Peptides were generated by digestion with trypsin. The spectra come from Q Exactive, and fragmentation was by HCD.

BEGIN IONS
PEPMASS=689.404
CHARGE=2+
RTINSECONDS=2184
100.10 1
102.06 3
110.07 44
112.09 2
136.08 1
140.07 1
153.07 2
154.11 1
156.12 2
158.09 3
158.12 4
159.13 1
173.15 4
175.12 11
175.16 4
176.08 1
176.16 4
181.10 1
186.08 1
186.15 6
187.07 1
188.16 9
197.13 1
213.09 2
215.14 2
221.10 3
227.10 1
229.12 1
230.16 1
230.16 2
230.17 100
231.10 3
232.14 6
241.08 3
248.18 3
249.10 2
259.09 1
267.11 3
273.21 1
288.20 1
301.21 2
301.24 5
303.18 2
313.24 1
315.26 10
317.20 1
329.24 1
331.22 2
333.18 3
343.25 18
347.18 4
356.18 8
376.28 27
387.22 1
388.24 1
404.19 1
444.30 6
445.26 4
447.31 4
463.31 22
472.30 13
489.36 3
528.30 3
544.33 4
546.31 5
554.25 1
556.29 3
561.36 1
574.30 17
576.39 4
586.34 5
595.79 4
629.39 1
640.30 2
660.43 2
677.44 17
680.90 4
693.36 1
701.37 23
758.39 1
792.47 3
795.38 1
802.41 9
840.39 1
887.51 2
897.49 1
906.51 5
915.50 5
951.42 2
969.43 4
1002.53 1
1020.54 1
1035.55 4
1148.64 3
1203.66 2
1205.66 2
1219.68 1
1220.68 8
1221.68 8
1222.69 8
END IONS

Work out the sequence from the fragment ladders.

For precursor m/z 689.404 and charge 2+: neutral mass 1376.793 Da.

Start at 19.018 (water plus a proton) and follow the y series from the C-terminus:
y1 376.28: +357.26 = K(+229.16)
y2 463.31: +87.03 = S
y3 576.39: +113.08 = L/I
y4 677.44: +101.05 = T
y5 792.47: +115.03 = D
y6 906.51: +114.04 = N
y7 1035.55: +129.04 = E
Delta mass, final y ion to intact peptide (MH+): 342.25 = L/I with the terminal +229.16

b series | from N-terminus | start H+ (1.007):
b1 343.25: +342.24 = L/I with the terminal +229.16
b2 472.30: +129.05 = E
b3 586.34: +114.04 = N
b4 701.37: +115.03 = D
b5 802.41: +101.04 = T
b6 915.50: +113.09 = L/I
b7 1002.53: +87.03 = S
Going from the last b ion to the whole peptide (MH+ minus water): 357.26 = K(+229.16)

So the match is [TMT6plex]-LENDTISK[TMT6plex], and its mass works out to 1376.792 Da. The steps do not tell L from I, so the letters chosen there are not shown by the ladders.

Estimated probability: 99%
Fragment ions: 102.06 [imm(E)], 230.17 [intact tag], 315.26 [a_1], 343.25 [b_1], 376.28 [y_1], 444.30 [a_2], 463.31 [y_2], 472.30 [b_2], 576.39 [y_3], 586.34 [b_3], 677.44 [y_4], 680.90 [parent-NH3++], 701.37 [b_4], 792.47 [y_5], 802.41 [b_5], 887.51 [a_6], 897.49 [b_6-H2O], 906.51 [y_6], 915.50 [b_6], 1002.53 [b_7], 1035.55 [y_7]